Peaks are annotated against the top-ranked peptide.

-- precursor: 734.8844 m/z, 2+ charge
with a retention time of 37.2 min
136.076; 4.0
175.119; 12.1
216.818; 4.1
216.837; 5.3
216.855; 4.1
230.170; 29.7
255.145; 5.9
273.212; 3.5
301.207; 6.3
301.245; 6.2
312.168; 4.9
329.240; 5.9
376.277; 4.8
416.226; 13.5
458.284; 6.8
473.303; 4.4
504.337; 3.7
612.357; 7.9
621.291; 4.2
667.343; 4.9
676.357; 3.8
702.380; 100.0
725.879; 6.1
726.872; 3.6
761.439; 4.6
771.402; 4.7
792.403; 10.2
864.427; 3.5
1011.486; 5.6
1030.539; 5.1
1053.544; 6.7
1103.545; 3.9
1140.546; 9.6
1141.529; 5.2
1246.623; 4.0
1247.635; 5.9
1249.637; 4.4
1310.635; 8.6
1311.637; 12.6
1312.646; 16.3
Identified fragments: 175.119 y(1)+, 416.226 y(4)+, 864.427 y(8)+, 1011.486 y(9)+, 1140.546 y(10)+, 329.240 b(1)+, 458.284 b(2)+, 761.439 b(5)+, 1053.544 b(7)+, 255.145 y(2)-NH3+, 312.168 y(3)-NH3+, 301.245 a(1)+, 725.879 precursor-H2O++, 136.076 immonium Y, 230.170 tag ion
Likeliest peptide: (tmt)-VEFGVYESGPR
Conf.: 99%
Chemical formula: C64[13C]4H102N15[15N]O20
Theoretical neutral mass: 1467.7561 Da
Precursor error: -1.2 ppm
Share of listed intensity explained: 34%
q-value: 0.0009
Measured neutral mass: 1467.754 Da
Order not shown by the fragments: G4-V5, Y6-E7, S8-P10

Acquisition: The material is from Rattus norvegicus. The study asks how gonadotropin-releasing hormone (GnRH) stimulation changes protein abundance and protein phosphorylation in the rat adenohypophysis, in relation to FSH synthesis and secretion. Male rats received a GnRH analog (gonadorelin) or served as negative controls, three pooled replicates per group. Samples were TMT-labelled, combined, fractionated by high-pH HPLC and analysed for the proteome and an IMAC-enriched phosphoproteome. Conditions of this sample: material: adenohypophysis; multiplexed conditions: negative control and GnRH (gonadorelin) treated. Digestion was done with trypsin. Fragment spectra were generated by HCD and measured on Q Exactive HF.